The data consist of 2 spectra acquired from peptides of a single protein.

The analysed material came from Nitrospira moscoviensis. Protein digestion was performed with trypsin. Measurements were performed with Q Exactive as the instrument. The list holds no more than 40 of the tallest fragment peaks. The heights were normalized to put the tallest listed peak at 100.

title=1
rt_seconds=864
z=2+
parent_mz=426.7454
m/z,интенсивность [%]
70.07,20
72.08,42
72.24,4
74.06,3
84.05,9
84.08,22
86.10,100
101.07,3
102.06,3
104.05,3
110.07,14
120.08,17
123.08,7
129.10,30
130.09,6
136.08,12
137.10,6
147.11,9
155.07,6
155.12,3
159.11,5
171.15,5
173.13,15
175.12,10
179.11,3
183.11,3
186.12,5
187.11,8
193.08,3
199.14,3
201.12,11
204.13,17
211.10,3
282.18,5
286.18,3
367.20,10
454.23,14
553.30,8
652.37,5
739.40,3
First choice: LSVVSYGK (strong, 95%); alternatively VTVVSYGK (very weak, 5%)
Matched peaks (best match): 86.10 immonium L/I, 72.08 immonium V, 129.10 y1-H2O, 84.08 immonium K-NH3, 204.13 y2, 173.13 a2, 454.23 y4, 136.08 immonium Y, 201.12 b2, 367.20 y3, 147.11 y1, 187.11 y2-NH3, 553.30 y5, 130.09 y1-NH3, 171.15 int(VV-CO), 186.12 y2-H2O, 652.37 y6, 282.18 b3-H2O, 739.40 y7, 286.18 int(SVV), 183.11 b2-H2O, 199.14 int(VV)

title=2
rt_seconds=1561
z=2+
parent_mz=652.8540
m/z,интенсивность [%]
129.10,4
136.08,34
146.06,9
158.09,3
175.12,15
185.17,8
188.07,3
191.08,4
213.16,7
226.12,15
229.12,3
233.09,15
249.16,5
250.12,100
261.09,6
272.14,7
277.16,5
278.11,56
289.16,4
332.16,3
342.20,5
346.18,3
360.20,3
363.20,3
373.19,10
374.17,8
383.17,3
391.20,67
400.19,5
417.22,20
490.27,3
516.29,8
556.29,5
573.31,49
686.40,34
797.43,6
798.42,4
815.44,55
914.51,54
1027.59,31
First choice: NYLVELGVGANR (very strong, 99%)
Matched peaks: 250.12 a2, 391.20 b3, 278.11 b2, 815.44 y8, 914.51 y9, 573.31 y6, 686.40 y7, 136.08 immonium Y, 1027.59 y10, 417.22 y4, 175.12 y1, 373.19 b3-H2O, 374.17 b3-NH3, 185.17 int(LV-CO), 516.29 y5, 213.16 int(LV), 272.14 y2-NH3, 797.43 y8-H2O, 261.09 b2-NH3, 556.29 y6-NH3, 400.19 y4-NH3, 277.16 int(YL), 342.20 int(LVE), 249.16 int(YL-CO), 289.16 y2, 229.12 int(VE), 363.20 a3, 360.20 y3, 490.27 b4, 158.09 y1-NH3

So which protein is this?
Peptidoglycan-associated protein (pal, A0A0K2GHI3).

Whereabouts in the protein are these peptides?
NYLVELGVGANR (200-211), LSVVSYGK (212-219).

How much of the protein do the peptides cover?
8% of the sequence (20 out of 246 residues).